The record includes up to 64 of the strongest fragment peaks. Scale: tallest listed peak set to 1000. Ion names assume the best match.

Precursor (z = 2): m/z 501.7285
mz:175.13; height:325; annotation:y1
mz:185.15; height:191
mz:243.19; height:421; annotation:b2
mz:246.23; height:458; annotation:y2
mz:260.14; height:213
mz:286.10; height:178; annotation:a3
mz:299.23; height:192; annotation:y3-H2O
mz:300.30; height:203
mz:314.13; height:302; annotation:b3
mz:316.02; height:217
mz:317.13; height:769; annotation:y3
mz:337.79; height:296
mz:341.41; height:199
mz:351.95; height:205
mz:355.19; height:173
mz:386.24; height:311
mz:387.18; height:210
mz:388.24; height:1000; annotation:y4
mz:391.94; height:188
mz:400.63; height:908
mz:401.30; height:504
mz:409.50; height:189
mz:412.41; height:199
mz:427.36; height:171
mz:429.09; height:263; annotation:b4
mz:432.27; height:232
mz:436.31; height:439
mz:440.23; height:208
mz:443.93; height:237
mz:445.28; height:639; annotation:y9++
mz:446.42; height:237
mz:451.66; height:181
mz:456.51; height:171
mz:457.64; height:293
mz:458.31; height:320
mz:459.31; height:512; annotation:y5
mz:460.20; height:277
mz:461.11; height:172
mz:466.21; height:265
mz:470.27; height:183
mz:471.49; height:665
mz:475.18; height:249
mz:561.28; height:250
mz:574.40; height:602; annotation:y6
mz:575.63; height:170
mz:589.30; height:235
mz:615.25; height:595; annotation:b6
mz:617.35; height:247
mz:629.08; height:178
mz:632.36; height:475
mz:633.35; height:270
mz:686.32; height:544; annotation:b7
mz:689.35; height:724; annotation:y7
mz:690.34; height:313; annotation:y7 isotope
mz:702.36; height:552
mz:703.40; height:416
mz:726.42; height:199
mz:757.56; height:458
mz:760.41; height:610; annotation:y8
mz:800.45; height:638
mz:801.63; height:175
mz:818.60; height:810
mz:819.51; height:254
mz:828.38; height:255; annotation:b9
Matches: {"[Acetyl]-AEADDAAAAR": "99%"}
Mass error: +1.0 ppm | Cleavages seen: 9 of 9 | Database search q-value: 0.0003 | Observed mass: 1001.442 Da | Order not shown by the fragments: none

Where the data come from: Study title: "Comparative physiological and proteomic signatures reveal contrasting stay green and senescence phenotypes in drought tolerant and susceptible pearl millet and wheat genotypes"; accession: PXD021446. Organisms in this study: Triticum aestivum and [Pennisetum] glaucum subsp. monodii. SDS/phenol protein extraction, SDS-PAGE pre-fractionation, in-gel trypsin digestion; 1 µg peptides on EASY-Spray C18 50 cm column, 90 min gradient, nESI-MS/MS on LTQ Orbitrap Elite, top-20 CID data-dependent acquisition; NSAF label-free quantification. Sample conditions: extract: total protein, SDS-PAGE pre-fractionated, in-gel tryptic digest. Proteolysis: trypsin. Mass spectrometer LTQ Orbitrap Elite, fragmentation CID. Fragment m/z values are accurate only to about 0.5.